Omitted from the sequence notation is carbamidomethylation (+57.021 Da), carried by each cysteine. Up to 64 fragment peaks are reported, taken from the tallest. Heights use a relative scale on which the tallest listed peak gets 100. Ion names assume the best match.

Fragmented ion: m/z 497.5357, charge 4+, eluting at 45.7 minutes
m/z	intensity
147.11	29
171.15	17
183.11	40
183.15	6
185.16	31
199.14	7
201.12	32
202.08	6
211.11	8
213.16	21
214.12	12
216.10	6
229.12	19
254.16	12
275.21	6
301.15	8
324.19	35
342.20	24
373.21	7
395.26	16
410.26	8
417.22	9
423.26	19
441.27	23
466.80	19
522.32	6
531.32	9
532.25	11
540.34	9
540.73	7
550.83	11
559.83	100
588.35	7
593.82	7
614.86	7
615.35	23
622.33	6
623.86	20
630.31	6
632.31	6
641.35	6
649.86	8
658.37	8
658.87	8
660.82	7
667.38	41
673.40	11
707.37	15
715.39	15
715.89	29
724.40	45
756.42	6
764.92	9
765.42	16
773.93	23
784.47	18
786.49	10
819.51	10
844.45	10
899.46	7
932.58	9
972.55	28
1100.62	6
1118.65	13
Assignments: [(147.11, "y1+"), (275.21, "y2+"), (819.51, "y7+"), (410.26, "y7++"), (932.58, "y8+"), (466.80, "y8++"), (531.32, "y9++"), (1118.65, "y10+"), (559.83, "y10++"), (623.86, "y11++"), (667.38, "y12++"), (724.40, "y13++"), (773.93, "y14++"), (229.12, "b2+"), (342.20, "b3+"), (441.27, "b4+"), (540.34, "b5+"), (550.83, "y10-H2O++"), (614.86, "y11-H2O++"), (615.35, "y11-NH3++"), (658.37, "y12-H2O++"), (658.87, "y12-NH3++"), (715.39, "y13-H2O++"), (715.89, "y13-NH3++"), (764.92, "y14-H2O++"), (765.42, "y14-NH3++"), (211.11, "b2-H2O+"), (324.19, "b3-H2O+"), (423.26, "b4-H2O+"), (522.32, "b5-H2O+"), (201.12, "a2+"), (171.15, "int. VV-CO"), (185.16, "int. VL-CO"), (199.14, "int. VV"), (202.08, "int. NS"), (213.16, "int. VL"), (214.12, "int. VN"), (216.10, "int. SQ"), (301.15, "int. VNS")]
What it could be:
- EVLVVNSQGEISRLSTKK | very high, 99%
Modified residues: none
Formula: C85H151N25O29
Monoisotopic mass: 1986.1110 Da
Precursor mass error: +1.4 ppm
Intensity explained: 73%
Backbone bonds with an ion: 12 of 17
From protein: Nucleosome-remodeling factor subunit BPTF (BPTF, Q12830)
Position in protein: 811-828
Organism: Homo sapiens
Order not fixed by the main ion series: E1-V2, S12-T16

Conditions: Sample organism: Homo sapiens. Recorded for this sample: strain: U2OS; treatment: hydroxyurea; time: 24 h; extract: His10-SUMO-2 conjugate purification (denaturing). The protein sample was treated with trypsin for digestion. Tandem mass spectra were obtained by HCD.